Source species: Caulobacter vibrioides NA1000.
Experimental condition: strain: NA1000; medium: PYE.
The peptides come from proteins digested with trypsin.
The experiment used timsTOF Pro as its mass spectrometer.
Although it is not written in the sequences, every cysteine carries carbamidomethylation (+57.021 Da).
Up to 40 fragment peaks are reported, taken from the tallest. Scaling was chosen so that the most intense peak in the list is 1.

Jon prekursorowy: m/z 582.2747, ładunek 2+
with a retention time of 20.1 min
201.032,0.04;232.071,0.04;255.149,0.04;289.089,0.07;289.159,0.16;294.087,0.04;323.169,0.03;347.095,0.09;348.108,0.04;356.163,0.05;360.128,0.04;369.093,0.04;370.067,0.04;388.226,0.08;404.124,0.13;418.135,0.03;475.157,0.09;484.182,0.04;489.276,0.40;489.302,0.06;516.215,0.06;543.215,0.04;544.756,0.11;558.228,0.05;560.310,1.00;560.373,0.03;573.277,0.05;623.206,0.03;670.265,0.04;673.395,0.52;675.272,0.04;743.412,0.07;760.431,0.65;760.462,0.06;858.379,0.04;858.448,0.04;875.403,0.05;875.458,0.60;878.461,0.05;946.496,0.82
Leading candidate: GCADSLATVNR
Est. probability: 99%
Elemental formula: C45H78N16O18S | Theoretical neutral mass: 1162.5401 Da | Explained intensity: 80% | Bond coverage: 8 of 10 | Organism: Caulobacter vibrioides | Observed mass: 1162.535 Da | Order not shown by the fragments: G1-C2, N10-R11
What each peak is: {"y5": 560.310, "y9": 946.496, "y7": 760.431, "y8": 875.458, "y6": 673.395, "y4": 489.276, "y2": 289.159, "b4": 404.124, "y10-H2O++": 544.756, "y3": 388.226, "y7-NH3": 743.412, "b9": 875.403, "precursor-H2O++": 573.277, "b7": 675.272, "y8-NH3": 858.448}